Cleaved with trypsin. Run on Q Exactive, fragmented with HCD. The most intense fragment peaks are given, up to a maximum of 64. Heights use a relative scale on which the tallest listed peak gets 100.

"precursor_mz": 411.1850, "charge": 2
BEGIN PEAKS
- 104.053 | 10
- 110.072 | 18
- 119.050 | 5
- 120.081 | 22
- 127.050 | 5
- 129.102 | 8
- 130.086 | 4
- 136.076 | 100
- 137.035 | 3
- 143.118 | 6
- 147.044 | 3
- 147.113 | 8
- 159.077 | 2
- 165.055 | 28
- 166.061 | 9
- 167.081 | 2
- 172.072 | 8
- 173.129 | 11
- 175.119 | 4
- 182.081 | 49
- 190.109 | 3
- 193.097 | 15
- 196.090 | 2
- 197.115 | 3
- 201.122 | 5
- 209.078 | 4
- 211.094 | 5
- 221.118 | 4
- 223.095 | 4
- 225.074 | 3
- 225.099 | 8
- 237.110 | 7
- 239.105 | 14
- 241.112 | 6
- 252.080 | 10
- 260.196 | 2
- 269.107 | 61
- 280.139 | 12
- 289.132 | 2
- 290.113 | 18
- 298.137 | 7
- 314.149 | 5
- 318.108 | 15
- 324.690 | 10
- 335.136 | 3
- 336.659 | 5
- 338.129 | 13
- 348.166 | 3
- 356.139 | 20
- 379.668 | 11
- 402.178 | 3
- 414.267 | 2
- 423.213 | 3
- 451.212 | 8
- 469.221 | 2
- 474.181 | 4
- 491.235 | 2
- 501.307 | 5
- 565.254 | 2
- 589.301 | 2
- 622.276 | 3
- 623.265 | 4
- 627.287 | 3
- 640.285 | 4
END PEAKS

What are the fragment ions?
182.081 -> y1, 239.105 -> y2, 269.107 -> b2, 356.139 -> b3, 469.221 -> b4, 640.285 -> b6, 335.136 -> y3-H2O, 336.659 -> y6-H2O(2+), 338.129 -> b3-H2O, 451.212 -> b4-H2O, 565.254 -> b5-H2O, 622.276 -> b6-H2O, 623.265 -> b6-NH3, 241.112 -> a2, 402.178 -> precursor-H2O(2+), 172.072 -> int. NG, 173.129 -> int. SI-CO, 201.122 -> int. SI, 225.099 -> int. HS, 104.053 -> imm(M), 110.072 -> imm(H), 136.076 -> imm(Y)

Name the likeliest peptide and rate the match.
MHSINGY (secure, 98%)

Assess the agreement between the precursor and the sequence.
Expected m/z 411.1842; deviation +2.0 ppm.

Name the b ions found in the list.
b2, b3, b4 and b6.

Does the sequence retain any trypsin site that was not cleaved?
Zero missed sites.